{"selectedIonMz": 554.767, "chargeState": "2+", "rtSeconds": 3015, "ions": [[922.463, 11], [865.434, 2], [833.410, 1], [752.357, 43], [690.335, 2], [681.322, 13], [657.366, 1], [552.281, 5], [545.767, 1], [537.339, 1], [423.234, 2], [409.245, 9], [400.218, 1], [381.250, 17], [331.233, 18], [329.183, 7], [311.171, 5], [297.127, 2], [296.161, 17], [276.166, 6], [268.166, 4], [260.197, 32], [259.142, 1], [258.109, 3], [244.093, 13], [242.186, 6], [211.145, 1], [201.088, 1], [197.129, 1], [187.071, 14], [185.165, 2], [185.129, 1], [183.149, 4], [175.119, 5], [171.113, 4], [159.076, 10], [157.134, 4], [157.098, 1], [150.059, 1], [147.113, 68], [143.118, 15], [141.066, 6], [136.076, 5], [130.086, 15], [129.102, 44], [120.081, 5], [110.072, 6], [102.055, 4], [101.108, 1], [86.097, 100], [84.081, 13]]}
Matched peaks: imm(L/I) 86.097 | imm(E) 102.055 | imm(F) 120.081 | internal GI-CO 143.118 | internal IA-CO 157.134 | a2 159.076 | internal GI 171.113 | y1 175.119 | internal IA 185.129 | b2 187.071 | internal AE 201.088 | b3 244.093 | y2-NH3 259.142 | y2 276.166 | y3 423.234 | precursor-H2O(2+) 545.767 | y4 552.281 | y5 681.322 | y6 752.357 | y7 865.434 | y8 922.463
Putative IDs:
#1 GEGIAEEFTR [99%]
Formula: C47H73N13O18; Calculated monoisotopic mass: 1107.5197 Da; Backbone bonds with an ion: 8 of 9; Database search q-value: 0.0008; Observed mass: 1107.519 Da

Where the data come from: Sample species: Methylocystis hydrogenophila. Experimental condition: strain: SC2; material: cells. The proteins had been digested by trypsin. Data were collected on Q Exactive.